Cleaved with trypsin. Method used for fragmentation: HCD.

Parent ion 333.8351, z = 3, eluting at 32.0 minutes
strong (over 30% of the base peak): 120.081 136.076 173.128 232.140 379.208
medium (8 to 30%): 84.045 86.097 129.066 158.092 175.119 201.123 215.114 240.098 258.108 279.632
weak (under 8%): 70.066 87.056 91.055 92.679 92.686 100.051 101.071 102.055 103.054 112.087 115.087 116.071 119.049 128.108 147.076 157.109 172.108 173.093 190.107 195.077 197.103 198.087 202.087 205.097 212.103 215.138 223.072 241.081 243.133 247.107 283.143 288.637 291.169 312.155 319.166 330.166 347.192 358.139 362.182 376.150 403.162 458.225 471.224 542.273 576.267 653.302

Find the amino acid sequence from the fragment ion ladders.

The precursor m/z of 333.8351 at charge 3+ translates to a neutral mass of 998.483 Da.

The y-ion series, read from the C-terminus, with a start of 19.018 (water plus a proton):
y1 175.119: +156.101 = R
y2 232.140: +57.021 = G
y3 379.208: +147.068 = F
y4 542.273: +163.065 = Y
From the final y ion to the full peptide (MH+): 457.22 = unidentified residues

The b-ion series, read from the N-terminus, with a start of 1.007 (one proton):
b2 201.123: +200.116 = a gap (could be L/I + S, or T + V, in either order)
b3 330.166: +129.043 = E
b4 458.225: +128.059 = Q

That gives [gap 200.116]EQYFGR; these steps do not settle the rest.

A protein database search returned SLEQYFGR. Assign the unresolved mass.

SL weighs 200.116, for the gap of 200.116.
Its calculated mass is 998.482 Da, and the precursor gives 998.483.

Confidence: firm
Peak identities: imm(E-H2O) at 84.045; imm(L/I) at 86.097; imm(Q) at 101.071; imm(E) at 102.055; imm(R-NH3) at 112.087; imm(F) at 120.081; imm(Y) at 136.076; y1-H2O at 157.109; y1-NH3 at 158.092; a2 at 173.128; y1 at 175.119; y3++ at 190.107; b2 at 201.123; int(FG) at 205.097; y2-NH3 at 215.114; int(LE-CO) at 215.138; y2 at 232.140; int(EQ-H2O) at 240.098; int(LE) at 243.133; int(EQ) at 258.108; b3-H2O at 312.155; b3 at 330.166; y3-NH3 at 362.182; y3 at 379.208; b4 at 458.225; y4 at 542.273; y5-NH3 at 653.302